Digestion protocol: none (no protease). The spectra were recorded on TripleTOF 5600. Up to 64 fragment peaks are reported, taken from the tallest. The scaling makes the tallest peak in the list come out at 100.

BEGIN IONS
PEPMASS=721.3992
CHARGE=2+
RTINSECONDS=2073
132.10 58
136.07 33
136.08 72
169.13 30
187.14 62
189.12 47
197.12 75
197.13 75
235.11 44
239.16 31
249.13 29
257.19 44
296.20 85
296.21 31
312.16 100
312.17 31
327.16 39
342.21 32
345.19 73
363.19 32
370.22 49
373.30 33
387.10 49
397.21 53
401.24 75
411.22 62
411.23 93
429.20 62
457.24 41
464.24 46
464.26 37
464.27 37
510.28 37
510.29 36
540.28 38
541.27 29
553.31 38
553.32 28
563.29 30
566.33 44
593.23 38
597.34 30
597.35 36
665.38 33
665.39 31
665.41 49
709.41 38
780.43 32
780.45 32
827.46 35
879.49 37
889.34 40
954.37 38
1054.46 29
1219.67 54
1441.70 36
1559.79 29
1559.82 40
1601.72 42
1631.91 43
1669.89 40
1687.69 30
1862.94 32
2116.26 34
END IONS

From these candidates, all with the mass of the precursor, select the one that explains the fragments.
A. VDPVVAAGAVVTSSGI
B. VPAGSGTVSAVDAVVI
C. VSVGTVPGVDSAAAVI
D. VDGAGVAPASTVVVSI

Pick A, VDPVVAAGAVVTSSGI. How many b and y ions does each candidate match? 9 for A, 1 for B, 1 for C and 1 for D.

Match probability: 99%
Fragment assignments:
* 312.16 = b3
* 411.22 = b4
* 132.10 = y1
* 189.12 = y2
* 464.24 = y5
* 879.49 = b10
* 510.29 = b5
* 363.19 = y4
* 780.43 = b9